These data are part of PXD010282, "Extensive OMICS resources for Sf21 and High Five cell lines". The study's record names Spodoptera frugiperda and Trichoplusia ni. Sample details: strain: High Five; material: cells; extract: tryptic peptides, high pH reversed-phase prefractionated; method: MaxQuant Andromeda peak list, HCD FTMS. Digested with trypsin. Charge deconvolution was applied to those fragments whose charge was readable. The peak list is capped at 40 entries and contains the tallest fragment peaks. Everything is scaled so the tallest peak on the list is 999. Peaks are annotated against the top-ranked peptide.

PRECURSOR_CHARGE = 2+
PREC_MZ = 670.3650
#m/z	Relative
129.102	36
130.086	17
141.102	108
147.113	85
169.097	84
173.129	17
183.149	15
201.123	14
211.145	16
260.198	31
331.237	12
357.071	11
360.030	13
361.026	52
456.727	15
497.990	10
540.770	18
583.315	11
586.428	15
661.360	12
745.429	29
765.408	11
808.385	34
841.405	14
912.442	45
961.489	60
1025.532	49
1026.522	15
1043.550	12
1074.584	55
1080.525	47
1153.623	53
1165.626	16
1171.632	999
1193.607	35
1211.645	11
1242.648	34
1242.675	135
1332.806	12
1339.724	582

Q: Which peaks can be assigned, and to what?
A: [(147.113, "y(1) +K"), (260.198, "y(2) +L"), (331.237, "y(3) +A"), (745.429, "y(6) +REE"), (961.489, "y(8) +TD"), (1074.584, "y(9) +L"), (1171.632, "y(10) +P"), (1242.675, "y(11) +A"), (169.097, "b(2) +PA"), (1080.525, "b(10)"), (540.770, "b(10)++"), (1193.607, "b(11) +L"), (129.102, "y(1)-H2O"), (130.086, "y(1)-NH3"), (1153.623, "y(10)-H2O"), (141.102, "a(2)"), (1165.626, "a(11)"), (661.360, "precursor-H2O++"), (1339.724, "precursor"), (183.149, "int(PL-CO)"), (211.145, "int(PL)")]

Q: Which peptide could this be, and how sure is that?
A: PAPLTDREEALK, 0.99